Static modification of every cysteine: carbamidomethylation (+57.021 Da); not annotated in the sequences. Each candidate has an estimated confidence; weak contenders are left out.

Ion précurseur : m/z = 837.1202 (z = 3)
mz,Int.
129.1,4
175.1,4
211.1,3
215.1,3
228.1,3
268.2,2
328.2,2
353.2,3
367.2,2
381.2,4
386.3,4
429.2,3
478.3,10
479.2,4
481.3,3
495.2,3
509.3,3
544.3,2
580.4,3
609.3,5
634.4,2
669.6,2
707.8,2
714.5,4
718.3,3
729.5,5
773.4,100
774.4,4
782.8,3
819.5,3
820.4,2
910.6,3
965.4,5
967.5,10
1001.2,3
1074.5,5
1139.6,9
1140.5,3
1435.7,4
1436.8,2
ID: KGPLIAPGPDGAPAKGDGPVGLGTPGGR [firm, 99%]
PTMs: none
Molecular formula: C110H181N33O34
Calculated mass: 2508.3449 Da
Explained intensity: 70%
Bond coverage: 10 of 27
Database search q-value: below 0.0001
Source protein: Sodium- and chloride-dependent creatine transporter 1 (SLC6A8, P48029)
Residues: 19-46
Species: Homo sapiens
Neutral mass: 2508.339 Da
Order not shown by the fragments: K1-I5, P7-A12, P13-A14, G16-D17, P19-L22, G23-T24, P25-G27
Fragment matches:
773.4	y(18)-18(2+) or b(27)-18(3+)
967.5	y(11)
1139.6	y(13)
965.4	y(22)(2+)
1074.5	b(12)
386.3	y(4)
1435.7	y(16)
175.1	y(1)
1140.5	y(13) M+1
481.3	a(5)
580.4	b(6)
718.3	y(16)(2+)
509.3	b(5)
1001.2	y(23)(2+)
910.6	y(10)
215.1	y(2)-17
544.3	y(6)
634.4	y(14)(2+)
1436.8	y(16) M+1

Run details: The sample originates from Homo sapiens. The sample: run type: fraction series; strain: HCCLM3; material: cultured cells; health: hepatocellular carcinoma; medium: DMEM with 10% fetal bovine serum; extract: whole-cell lysate tryptic peptides, high-pH reversed-phase fractionated; fraction: 5. Digestion enzyme: trypsin. Acquisition: HCD on Q Exactive HF. The fragment scans are low resolution (about ±0.5 m/z).